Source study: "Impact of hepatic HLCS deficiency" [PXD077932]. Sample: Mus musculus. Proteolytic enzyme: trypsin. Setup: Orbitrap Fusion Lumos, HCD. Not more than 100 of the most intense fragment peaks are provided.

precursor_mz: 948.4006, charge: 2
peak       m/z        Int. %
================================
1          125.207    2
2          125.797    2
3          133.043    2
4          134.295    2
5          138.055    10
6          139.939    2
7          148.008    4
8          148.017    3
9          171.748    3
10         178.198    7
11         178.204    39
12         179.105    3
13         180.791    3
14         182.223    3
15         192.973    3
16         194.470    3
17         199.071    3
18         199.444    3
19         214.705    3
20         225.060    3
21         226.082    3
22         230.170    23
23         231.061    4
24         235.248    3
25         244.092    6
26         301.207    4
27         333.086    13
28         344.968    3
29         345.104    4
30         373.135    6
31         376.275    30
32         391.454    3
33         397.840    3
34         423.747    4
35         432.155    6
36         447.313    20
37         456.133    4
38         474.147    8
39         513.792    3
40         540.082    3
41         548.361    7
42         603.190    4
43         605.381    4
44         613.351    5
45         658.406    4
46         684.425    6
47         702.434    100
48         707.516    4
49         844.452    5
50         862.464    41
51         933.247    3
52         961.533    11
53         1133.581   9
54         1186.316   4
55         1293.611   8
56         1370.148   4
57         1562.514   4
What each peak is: 133.043 is imm C(cam); 226.082 is internal NE-H2O; 230.170 is cleaved tag; 231.061 is b(2); 244.092 is internal NE; 333.086 is internal C[+57.0215]GD; 345.104 is b(3); 373.135 is internal NEE; 376.275 is y(1); 432.155 is internal C[+57.0215]GDV; 447.313 is y(2); 456.133 is b(4)-H2O; 474.147 is b(4); 548.361 is y(3); 603.190 is b(5); 605.381 is y(4); 684.425 is y(5)-H2O; 702.434 is y(5); 844.452 is y(6)-H2O; 862.464 is y(6); 961.533 is y(7); 1133.581 is y(9); 1293.611 is y(10)
Ranking:
* DDNEEC[+57.0215]GDVC[+57.0215]PGTAK[+229.1629] (99%)
PTMs: carbamidomethylation on C6, carbamidomethylation on C10 and a TMT 6/10/11-plex tag on K15
Formula: C71[13C]4H119N20[15N]O32S2
Monoisotopic mass: 1894.7876 Da
Precursor error: -0.5 ppm
Share of listed intensity explained: 68%
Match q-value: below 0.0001
Protein match: Insulin receptor (Insr, P15208)
Position in protein: 177-191
Organism: Mus musculus
Observed mass: 1894.787 Da
Residues whose order the peaks leave open: G7-D8